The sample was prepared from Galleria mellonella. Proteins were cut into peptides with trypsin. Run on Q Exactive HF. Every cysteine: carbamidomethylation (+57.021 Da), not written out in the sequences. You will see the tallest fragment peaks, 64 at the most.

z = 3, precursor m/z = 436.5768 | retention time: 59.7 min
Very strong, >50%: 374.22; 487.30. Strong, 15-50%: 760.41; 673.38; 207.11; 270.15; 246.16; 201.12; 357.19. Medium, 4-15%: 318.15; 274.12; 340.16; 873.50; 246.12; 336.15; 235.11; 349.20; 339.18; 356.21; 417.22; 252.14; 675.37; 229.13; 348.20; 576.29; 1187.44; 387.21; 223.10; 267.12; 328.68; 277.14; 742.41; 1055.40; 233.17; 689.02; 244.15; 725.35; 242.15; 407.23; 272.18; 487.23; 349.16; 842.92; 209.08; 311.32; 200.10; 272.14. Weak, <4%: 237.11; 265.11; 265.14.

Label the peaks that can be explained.
374.22	y3
487.30	y4
760.41	y6
673.38	y5
207.11	int. SF-28
270.15	b3-18
246.16	y2
201.12	b2
357.19	y3-17
318.15	int. TSF-18
274.12	int. SW
873.50	y7
246.12	int. SW-28
336.15	int. TSF
235.11	int. SF
356.21	y3-18
417.22	b4-18
229.13	y2-17
348.20	int. SFL
387.21	int. LSW
328.68	y5-17^2
244.15	y4^2
242.15	int. IQ
200.10	int. QA

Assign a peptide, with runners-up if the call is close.
VTSFLSWIQAR
P(correct): 85%
Other possibilities: VTSFISWIQAR 15%
Mass alone cannot separate the I and L versions.

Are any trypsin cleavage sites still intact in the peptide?
No site was missed.

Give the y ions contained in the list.
y2, y3, y4, y5, y6 and y7.

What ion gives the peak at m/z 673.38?
m/z 673.38 represents y5, namely the last 5 residues (WIQAR), charge 1+.

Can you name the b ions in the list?
b2.